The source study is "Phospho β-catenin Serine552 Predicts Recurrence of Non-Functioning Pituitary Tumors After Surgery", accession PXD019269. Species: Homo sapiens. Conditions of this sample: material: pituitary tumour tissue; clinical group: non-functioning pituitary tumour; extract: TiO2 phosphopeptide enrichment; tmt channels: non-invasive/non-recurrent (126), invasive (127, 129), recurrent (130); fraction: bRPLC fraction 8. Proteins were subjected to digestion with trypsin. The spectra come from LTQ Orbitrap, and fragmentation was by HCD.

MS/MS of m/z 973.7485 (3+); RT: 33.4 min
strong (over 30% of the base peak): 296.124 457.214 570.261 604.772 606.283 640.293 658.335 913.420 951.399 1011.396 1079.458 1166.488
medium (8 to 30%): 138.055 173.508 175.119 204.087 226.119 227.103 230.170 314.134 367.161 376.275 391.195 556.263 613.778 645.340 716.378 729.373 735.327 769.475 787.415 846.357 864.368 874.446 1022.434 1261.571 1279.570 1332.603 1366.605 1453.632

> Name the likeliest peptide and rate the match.
(+229.16)-GGAGGEAS(+79.97)DPESAASSLSGASEEGSASER
Certainty: confident, 99%

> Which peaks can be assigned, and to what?
913.420 b9-H3PO4, 1166.488 y12, 1079.458 y11, 640.293 y13 2+, 606.283 y6, 296.124 int. PES-H2O, 951.399 y9, 1011.396 b9, 658.335 b6, 227.103 int. PE, 864.368 y8, 175.119 y1, 230.170 tag ion, 735.327 y7, 1022.434 y10, 729.373 b7, 314.134 int. PES, 1261.571 y13-H2O, 1279.570 y13, 391.195 y3, 1453.632 y15, 1366.605 y14, 846.357 y8-H2O

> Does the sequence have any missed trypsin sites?
None present.